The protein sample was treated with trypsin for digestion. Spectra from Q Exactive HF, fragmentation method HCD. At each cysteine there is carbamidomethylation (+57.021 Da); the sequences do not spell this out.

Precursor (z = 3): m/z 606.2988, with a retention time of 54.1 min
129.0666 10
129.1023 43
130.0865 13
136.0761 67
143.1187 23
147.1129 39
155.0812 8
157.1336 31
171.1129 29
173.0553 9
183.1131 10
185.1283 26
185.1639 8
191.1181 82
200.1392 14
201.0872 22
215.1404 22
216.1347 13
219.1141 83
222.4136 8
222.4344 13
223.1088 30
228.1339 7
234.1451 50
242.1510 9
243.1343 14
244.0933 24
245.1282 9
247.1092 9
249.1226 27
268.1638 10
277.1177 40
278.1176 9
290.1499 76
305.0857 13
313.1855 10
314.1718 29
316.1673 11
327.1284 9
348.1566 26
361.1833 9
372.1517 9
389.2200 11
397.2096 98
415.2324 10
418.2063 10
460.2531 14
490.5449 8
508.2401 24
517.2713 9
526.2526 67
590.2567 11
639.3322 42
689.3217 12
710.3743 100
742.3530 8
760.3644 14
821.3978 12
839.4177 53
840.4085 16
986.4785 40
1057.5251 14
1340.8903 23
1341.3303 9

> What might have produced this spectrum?
1. FAAVAGDGAAFEAIEYSK	confident, 99%

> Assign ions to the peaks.
AG internal at 129.0666, y1-H2O+ at 129.1023, y1-NH3+ at 130.0865, immonium Y at 136.0761, AV-CO internal at 143.1187, y1+ at 147.1129, AI-CO internal at 157.1336, AV internal at 171.1129, GD internal at 173.0553, AI internal at 185.1283, a2+ at 191.1181, EA internal at 201.0872, IE-CO internal at 215.1404, y2-H2O+ at 216.1347, b2+ at 219.1141, VAG internal at 228.1339, y2+ at 234.1451, AAV internal at 242.1510, IE internal at 243.1343, AGD internal at 244.0933, FE-CO internal at 249.1226, FE internal at 277.1177, b3+ at 290.1499, AAVA internal at 313.1855, EAI internal at 314.1718, AFE internal at 348.1566, b4+ at 389.2200, y3+ at 397.2096, b5+ at 460.2531, y4-H2O+ at 508.2401, b6+ at 517.2713, y4+ at 526.2526, y5+ at 639.3322, b8+ at 689.3217, y6+ at 710.3743, b9-H2O+ at 742.3530, b9+ at 760.3644, y7-H2O+ at 821.3978, y7+ at 839.4177, y8+ at 986.4785, y9+ at 1057.5251

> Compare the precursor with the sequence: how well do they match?
A theoretical m/z of 606.2966 puts the error at +3.7 ppm.

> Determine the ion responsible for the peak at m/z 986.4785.
The ion at m/z 986.4785 is y8+, corresponding to the last 8 residues (FEAIEYSK), charge 1+.